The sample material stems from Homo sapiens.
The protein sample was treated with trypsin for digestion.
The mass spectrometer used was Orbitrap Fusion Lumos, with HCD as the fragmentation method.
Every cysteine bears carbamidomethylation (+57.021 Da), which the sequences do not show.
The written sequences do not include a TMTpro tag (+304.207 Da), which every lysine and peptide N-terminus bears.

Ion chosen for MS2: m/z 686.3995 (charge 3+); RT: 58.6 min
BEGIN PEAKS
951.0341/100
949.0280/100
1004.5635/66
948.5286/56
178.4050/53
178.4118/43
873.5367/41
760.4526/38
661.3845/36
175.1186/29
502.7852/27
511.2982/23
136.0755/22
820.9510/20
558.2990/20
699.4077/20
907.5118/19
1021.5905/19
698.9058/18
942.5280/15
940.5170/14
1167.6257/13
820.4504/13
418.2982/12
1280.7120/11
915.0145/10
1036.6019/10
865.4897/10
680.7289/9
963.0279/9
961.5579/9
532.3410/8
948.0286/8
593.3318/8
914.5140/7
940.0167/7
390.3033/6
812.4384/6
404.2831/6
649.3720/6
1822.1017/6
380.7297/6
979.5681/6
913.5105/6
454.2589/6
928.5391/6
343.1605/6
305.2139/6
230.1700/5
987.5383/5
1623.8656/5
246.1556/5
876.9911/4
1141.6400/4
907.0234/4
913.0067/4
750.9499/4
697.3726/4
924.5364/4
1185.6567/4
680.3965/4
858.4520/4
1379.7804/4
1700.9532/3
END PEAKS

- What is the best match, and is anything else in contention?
  LNEVLYPPLRPSQAR (prob. 99%)

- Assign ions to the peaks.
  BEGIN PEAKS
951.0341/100 [none]
949.0280/100 [none]
1004.5635/66 [y9-NH3+]
948.5286/56 [none]
178.4050/53 [none]
178.4118/43 [none]
873.5367/41 [b5+]
760.4526/38 [b4+]
661.3845/36 [b3+]
175.1186/29 [y1+]
502.7852/27 [y9-NH3++]
511.2982/23 [y9++]
136.0755/22 [imm. Y]
820.9510/20 [y14++ isotope]
558.2990/20 [y5+]
699.4077/20 [y12++ isotope]
907.5118/19 [y8-NH3+]
1021.5905/19 [y9+]
698.9058/18 [y12++]
942.5280/15 [none]
940.5170/14 [none]
1167.6257/13 [y10-NH3+]
820.4504/13 [y14++]
418.2982/12 [b1+]
1280.7120/11 [y11-NH3+]
915.0145/10 [none]
1036.6019/10 [b6+]
865.4897/10 [none]
680.7289/9 [prec-NH3+++]
963.0279/9 [none]
961.5579/9 [none]
532.3410/8 [b2+]
948.0286/8 [none]
593.3318/8 [none]
914.5140/7 [none]
940.0167/7 [none]
390.3033/6 [a1+]
812.4384/6 [none]
404.2831/6 [none]
649.3720/6 [y11++]
1822.1017/6 [none]
380.7297/6 [none]
979.5681/6 [none]
913.5105/6 [none]
454.2589/6 [y8-NH3++]
928.5391/6 [none]
343.1605/6 [int NEV]
305.2139/6 [intact tag]
230.1700/5 [none]
987.5383/5 [none]
1623.8656/5 [none]
246.1556/5 [y2+]
876.9911/4 [none]
1141.6400/4 [none]
907.0234/4 [none]
913.0067/4 [none]
750.9499/4 [none]
697.3726/4 [y6-NH3+]
924.5364/4 [y8+]
1185.6567/4 [none]
680.3965/4 [prec-H2O+++]
858.4520/4 [none]
1379.7804/4 [y12-NH3+]
1700.9532/3 [none]
END PEAKS

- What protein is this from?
  1-phosphatidylinositol 4,5-bisphosphate phosphodiesterase beta-3 (PLCB3, Q01970), residues 259 to 273.

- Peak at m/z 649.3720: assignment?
  Peak at m/z 649.3720, assigned y11++: the last 11 residues (LYPPLRPSQAR), charge 2+.